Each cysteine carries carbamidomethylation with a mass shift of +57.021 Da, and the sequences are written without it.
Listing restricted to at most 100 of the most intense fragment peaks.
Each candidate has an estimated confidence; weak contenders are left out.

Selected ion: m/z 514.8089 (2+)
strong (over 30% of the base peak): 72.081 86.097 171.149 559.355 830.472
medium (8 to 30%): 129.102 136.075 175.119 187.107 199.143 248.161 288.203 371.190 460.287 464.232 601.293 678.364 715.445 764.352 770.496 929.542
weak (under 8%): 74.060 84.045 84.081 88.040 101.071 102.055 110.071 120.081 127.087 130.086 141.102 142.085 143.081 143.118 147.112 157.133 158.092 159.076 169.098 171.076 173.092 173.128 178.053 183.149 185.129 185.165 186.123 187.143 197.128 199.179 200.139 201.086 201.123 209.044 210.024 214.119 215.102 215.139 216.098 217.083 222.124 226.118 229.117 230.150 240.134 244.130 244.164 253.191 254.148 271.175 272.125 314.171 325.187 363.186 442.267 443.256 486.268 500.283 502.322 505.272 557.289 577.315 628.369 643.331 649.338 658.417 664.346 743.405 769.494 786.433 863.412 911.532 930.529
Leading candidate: VVDGVVTALR (very strong)
PTMs: none | Calculated mass: 1027.6026 Da | Mass error: +0.6 ppm | Bond coverage: 8 of 9 | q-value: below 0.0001 | Source protein: Thioredoxin reductase (RAM_21455, A0A9R0NY33) | Measured neutral mass: 1027.603 Da
Fragment matches: 175.119 (y1 +R), 288.203 (y2 +L), 460.287 (y4 +TA), 559.355 (y5 +V), 658.417 (y6 +V), 715.445 (y7 +G), 830.472 (y8 +D), 929.542 (y9 +V), 199.143 (b2 +VV), 314.171 (b3 +D), 371.190 (b4 +G), 158.092 (y1-NH3), 271.175 (y2-NH3), 443.256 (y4-NH3), 911.532 (y9-H2O), 171.149 (a2), 157.133 (int. AL-CO), 173.092 (int. TA), 173.128 (int. VT-CO), 185.129 (int. AL), 187.107 (int. VD-CO), 201.123 (int. VT), 215.102 (int. VD), 272.125 (int. VDG), 72.081 (imm. V), 74.060 (imm. T), 86.097 (imm. L/I), 88.040 (imm. D)

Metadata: Derived from Amycolatopsis mediterranei S699. The sample: material: cells. Protein digestion was performed with trypsin. MS instrument: Q Exactive.